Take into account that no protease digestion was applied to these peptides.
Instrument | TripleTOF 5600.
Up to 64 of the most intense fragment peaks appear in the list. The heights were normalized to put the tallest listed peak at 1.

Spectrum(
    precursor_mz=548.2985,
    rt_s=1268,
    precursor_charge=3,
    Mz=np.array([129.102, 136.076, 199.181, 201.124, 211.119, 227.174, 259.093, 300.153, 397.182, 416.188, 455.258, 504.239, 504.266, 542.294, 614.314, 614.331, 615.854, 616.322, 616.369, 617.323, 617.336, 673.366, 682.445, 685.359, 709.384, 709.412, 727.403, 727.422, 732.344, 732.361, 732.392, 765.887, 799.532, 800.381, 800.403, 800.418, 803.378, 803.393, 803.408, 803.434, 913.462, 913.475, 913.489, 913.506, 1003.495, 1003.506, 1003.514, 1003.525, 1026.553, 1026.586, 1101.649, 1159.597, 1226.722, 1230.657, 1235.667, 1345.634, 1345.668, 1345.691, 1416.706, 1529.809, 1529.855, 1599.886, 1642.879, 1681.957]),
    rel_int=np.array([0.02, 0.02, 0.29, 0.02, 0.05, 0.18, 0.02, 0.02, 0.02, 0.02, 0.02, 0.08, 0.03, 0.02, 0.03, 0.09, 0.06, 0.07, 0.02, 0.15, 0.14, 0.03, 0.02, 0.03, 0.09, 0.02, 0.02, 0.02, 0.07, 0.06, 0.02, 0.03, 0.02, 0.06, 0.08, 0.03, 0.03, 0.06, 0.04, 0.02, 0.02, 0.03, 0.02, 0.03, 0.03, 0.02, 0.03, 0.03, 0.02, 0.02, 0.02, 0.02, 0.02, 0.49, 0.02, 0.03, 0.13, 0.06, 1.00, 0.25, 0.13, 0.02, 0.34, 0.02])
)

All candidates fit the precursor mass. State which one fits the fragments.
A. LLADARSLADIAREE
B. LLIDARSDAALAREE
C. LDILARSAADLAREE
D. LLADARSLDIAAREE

LLADARSLADIAREE, option A. Count the b and y ions that match: 13 for A, 6 for B, 6 for C and 10 for D.

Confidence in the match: 99%
Interpreted peaks:
ion	m/z
a2	199.181
int SL	201.124
b2	227.174
y2-H2O	259.093
int LAD	300.153
y4	504.239
p-H2O 3+	542.294
y5	617.323
b7-H2O	709.412
b7	727.403
y6	732.344
y7	803.393
y9	1003.506
b10	1026.553
y10	1159.597
y11	1230.657
y12	1345.668
y13	1416.706
y14	1529.809
p	1642.879